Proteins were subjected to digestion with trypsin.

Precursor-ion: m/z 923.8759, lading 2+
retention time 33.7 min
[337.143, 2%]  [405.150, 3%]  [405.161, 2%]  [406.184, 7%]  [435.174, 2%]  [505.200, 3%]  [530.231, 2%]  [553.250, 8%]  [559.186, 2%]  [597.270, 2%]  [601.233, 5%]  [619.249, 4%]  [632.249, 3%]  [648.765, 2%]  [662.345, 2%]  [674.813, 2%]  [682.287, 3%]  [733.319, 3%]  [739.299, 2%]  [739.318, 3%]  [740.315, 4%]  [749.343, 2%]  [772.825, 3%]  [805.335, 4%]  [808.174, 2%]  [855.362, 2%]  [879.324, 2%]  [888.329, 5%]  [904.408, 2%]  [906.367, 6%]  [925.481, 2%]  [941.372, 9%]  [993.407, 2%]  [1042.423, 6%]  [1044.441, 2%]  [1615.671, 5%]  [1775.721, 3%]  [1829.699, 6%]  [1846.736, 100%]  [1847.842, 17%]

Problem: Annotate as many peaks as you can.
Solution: 406.184 = y3+ | 553.250 = y4+ | 682.287 = y5+ | 739.318 = y6+ | 941.372 = y8+ | 1042.423 = y9+ | 772.825 = y13++ | 1615.671 = y14+ | 1775.721 = y15+ | 505.200 = b5+ | 619.249 = b6+ | 805.335 = b7+ | 906.367 = b8+ | 993.407 = b9+ | 601.233 = b6-H2O+ | 1846.736 = p+

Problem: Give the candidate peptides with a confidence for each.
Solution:
* AC(+57.02)ATTNWTSN(+0.98)GEFAC(+57.02)R	99%

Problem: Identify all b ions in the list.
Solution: b5, b6, b7, b8 and b9.

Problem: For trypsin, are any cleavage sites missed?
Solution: There are none.

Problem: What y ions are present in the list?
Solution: y3, y4, y5, y6, y8, y9, y13, y14 and y15.